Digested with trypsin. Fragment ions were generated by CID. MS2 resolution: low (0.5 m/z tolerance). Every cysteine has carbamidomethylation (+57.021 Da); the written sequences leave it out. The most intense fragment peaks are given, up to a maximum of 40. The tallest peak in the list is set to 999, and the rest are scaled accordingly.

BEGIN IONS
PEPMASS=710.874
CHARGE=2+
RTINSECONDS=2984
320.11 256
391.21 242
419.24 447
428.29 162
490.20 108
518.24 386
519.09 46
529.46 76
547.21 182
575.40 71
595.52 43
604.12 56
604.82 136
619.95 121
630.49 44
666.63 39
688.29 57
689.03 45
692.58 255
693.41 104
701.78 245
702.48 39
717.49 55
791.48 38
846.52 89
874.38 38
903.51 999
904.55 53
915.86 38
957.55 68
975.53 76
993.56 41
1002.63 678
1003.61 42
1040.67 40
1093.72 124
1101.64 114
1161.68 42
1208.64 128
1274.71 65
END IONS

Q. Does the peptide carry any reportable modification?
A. Yes, the peptide carries cyclisation to pyroglutamate on the N-terminus.

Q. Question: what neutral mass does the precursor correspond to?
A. (m/z − 1.00728) × 2 = 1419.733 Da.

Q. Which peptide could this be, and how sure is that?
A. [-17.0265]-QAHVVGESTTPAIK
Confidence: 99%
Next best: -

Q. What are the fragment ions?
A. b3 (320.11), a4 (391.21), b4 (419.24), y4 (428.29), a5 (490.20), b5 (518.24), b5 M+1 (519.09), y5 (529.46), a6 (547.21), b6 (575.40), y12++ (619.95), y6 (630.49), precursor-H2O++ (701.78), y7 (717.49), b8 (791.48), y8 (846.52), b9-H2O (874.38), y9 (903.51), y9 M+1 (904.55), b10-H2O (975.53), b10 (993.56), y10 (1002.63), y10 M+1 (1003.61), y11 (1101.64), b12 (1161.68), b13 (1274.71)

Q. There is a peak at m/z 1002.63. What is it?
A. It is y10 at m/z 1002.63: the last 10 residues (VGESTTPAIK), charge 1+.

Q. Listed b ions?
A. b3, b4, b5, b6, b8, b10, b12 and b13.